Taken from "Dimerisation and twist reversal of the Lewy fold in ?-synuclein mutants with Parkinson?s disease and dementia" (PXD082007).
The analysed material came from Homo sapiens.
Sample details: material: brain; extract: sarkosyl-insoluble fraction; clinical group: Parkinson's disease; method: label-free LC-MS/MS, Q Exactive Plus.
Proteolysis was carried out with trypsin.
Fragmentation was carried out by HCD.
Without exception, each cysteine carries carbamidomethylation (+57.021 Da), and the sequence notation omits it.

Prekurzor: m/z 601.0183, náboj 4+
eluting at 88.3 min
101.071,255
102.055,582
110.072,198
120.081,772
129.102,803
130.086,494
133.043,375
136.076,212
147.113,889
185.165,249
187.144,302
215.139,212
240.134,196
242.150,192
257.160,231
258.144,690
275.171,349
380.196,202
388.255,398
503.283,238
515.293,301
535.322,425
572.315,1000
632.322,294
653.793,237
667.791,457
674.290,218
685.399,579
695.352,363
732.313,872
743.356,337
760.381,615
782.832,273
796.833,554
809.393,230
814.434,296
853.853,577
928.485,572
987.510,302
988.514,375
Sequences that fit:
- LCRDELCRCAEENCFIQK (prob. 99%)
Modifications: only the fixed ones
Chemical formula: C96H157N31O33S4
Theoretical neutral mass: 2400.0443 Da
Mass error: -0.1 ppm
Backbone bonds with an ion: 9 of 17
Source protein: Complement C3 (C3, P01024)
Species: Homo sapiens
Precursor neutral mass: 2400.044 Da
Marked peaks:
- 147.113: y1
- 275.171: y2
- 388.255: y3
- 535.322: y4
- 695.352: y5
- 809.393: y6
- 674.290: b5
- 667.791: b10++
- 732.313: b11++
- 796.833: b12++
- 853.853: b13++
- 129.102: y1-H2O
- 130.086: y1-NH3
- 257.160: y2-H2O
- 258.144: y2-NH3
- 242.150: internal IQ
- 101.071: Q immonium
- 102.055: E immonium
- 120.081: F immonium
- 133.043: C(cam) immonium
Looks chimeric with: RSSAIGIENIQEVQEK (3+), giving y4 503.283, b5 515.293, b6 572.315, y5 632.322, b7 685.399, y6 760.381, b9 928.485, y8 987.510